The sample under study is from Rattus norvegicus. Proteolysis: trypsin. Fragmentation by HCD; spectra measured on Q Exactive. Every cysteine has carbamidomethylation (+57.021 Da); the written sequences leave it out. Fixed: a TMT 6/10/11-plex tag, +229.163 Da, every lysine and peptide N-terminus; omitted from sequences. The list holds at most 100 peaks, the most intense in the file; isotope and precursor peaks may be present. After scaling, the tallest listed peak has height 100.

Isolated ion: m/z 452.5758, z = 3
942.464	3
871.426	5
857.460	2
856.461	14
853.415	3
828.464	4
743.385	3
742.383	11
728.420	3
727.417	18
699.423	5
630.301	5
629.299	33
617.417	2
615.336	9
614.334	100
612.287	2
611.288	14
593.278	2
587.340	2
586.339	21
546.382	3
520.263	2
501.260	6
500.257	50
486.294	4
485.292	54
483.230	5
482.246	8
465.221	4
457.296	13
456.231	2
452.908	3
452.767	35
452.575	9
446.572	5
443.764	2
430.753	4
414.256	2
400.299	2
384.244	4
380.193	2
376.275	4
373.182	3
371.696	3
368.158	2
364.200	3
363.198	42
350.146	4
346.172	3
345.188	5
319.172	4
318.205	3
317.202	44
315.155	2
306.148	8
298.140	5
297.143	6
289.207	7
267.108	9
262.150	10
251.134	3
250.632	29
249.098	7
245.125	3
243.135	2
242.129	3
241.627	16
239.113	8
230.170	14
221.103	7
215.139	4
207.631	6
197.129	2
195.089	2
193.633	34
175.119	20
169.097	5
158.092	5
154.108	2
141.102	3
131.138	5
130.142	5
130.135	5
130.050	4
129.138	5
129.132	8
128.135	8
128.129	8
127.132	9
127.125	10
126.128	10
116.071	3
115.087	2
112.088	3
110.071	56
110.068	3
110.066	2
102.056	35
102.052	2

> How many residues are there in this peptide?
Length: 10 residues.

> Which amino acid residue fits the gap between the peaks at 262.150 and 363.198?
gap=101.048; residue=threonine (T); residue mass=101.048

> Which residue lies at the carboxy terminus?
Arginine [R].

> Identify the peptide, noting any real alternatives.
SPAELEHTSR - 0.99

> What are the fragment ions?
102.056: immonium E, 110.071: immonium H, 112.088: immonium R-17, 126.128: reporter ion, 127.125: reporter ion, 127.132: reporter ion, 128.129: reporter ion, 128.135: reporter ion, 129.132: reporter ion, 129.138: reporter ion, 130.135: reporter ion, 130.142: reporter ion, 131.138: reporter ion, 141.102: int. PA-28, 158.092: y(1)-17, 169.097: int. PA, 175.119: y(1), 215.139: int. EL-28, 221.103: int. HT-18, 230.170: whole tag, 239.113: int. HT, 241.627: y(4)-18(2+), 242.129: y(4)-18(2+) 13C, 243.135: int. EL, 245.125: y(2)-17, 249.098: int. EH-18, 250.632: y(4)(2+), 251.134: y(4)(2+) 13C, 262.150: y(2), 267.108: int. EH, 289.207: a(1), 298.140: int. PAE, 306.148: y(5)-18(2+), 315.155: y(5)(2+), 317.202: b(1), 318.205: b(1) 13C, 345.188: y(3)-18, 346.172: y(3)-17, 350.146: int. EHT-18, 363.198: y(3), 364.200: y(3) 13C, 368.158: int. EHT, 371.696: y(6)(2+), 380.193: int. LEH, 414.256: b(2), 446.572: precursor-18(3+), 452.575: precursor(3+), 452.908: precursor(3+) 13C, 457.296: a(3), 482.246: y(4)-18, 483.230: y(4)-17, 485.292: b(3), 486.294: b(3) 13C, 500.257: y(4), 501.260: y(4) 13C, 520.263: y(9)(2+), 586.339: a(4), 587.340: a(4) 13C, 611.288: y(5)-18, 612.287: y(5)-18 13C, 614.334: b(4), 615.336: b(4) 13C, 629.299: y(5), 630.301: y(5) 13C, 699.423: a(5), 727.417: b(5), 728.420: b(5) 13C, 742.383: y(6), 743.385: y(6) 13C, 828.464: a(6), 853.415: y(7)-18, 856.461: b(6), 857.460: b(6) 13C, 871.426: y(7), 942.464: y(8)

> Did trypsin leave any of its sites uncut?
None.

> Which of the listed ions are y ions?
y1, y2, y3, y4, y5, y6, y7, y8 and y9.

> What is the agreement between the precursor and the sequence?
Referenced to the computed m/z of 452.5754, the error is +0.9 ppm.